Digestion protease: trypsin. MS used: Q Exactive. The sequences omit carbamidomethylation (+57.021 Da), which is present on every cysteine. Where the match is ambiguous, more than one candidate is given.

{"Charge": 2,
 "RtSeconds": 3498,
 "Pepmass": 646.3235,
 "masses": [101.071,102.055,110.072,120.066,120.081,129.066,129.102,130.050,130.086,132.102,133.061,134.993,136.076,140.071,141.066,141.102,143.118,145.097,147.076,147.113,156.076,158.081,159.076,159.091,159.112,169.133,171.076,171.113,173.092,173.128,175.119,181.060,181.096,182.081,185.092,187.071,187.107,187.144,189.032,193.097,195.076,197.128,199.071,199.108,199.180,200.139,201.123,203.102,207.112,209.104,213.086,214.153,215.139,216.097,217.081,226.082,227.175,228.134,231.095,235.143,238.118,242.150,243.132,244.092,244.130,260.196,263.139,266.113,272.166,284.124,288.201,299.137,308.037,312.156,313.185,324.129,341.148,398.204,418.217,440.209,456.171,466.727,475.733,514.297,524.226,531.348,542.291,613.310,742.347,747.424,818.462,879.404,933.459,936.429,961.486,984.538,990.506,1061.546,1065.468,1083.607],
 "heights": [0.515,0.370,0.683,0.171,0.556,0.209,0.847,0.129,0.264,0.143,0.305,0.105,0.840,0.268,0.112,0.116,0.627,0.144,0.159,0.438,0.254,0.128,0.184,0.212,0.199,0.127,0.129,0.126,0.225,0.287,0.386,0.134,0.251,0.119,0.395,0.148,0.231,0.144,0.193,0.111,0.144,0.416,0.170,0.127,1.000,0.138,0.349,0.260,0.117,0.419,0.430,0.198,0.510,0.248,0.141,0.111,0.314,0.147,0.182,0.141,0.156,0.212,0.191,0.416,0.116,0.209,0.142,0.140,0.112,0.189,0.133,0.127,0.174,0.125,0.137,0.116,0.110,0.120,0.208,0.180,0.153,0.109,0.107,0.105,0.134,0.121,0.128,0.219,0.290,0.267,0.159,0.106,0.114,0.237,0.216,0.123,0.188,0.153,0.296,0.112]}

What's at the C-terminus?
Lysine (K).

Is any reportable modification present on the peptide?
No modification to report.

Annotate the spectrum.
147.113 (y1 +K), 260.196 (y2 +L), 531.348 (y5 +SAL), 747.424 (y7 +SE), 818.462 (y8 +A), 990.506 (y10 +GD), 1061.546 (y11 +A), 231.095 (b2 +ET), 129.102 (y1-H2O), 130.086 (y1-NH3), 213.086 (b2-H2O), 284.124 (b3-H2O), 341.148 (b4-H2O), 456.171 (b5-H2O), 102.055 (a1), 203.102 (a2)

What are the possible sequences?
* ETAGDASESALLK [99%]

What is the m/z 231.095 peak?
m/z 231.095 corresponds to b2, i.e. the first 2 residues (ET), charge 1+.

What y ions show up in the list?
y1, y2, y5, y7, y8, y10 and y11.

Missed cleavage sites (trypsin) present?
It has none.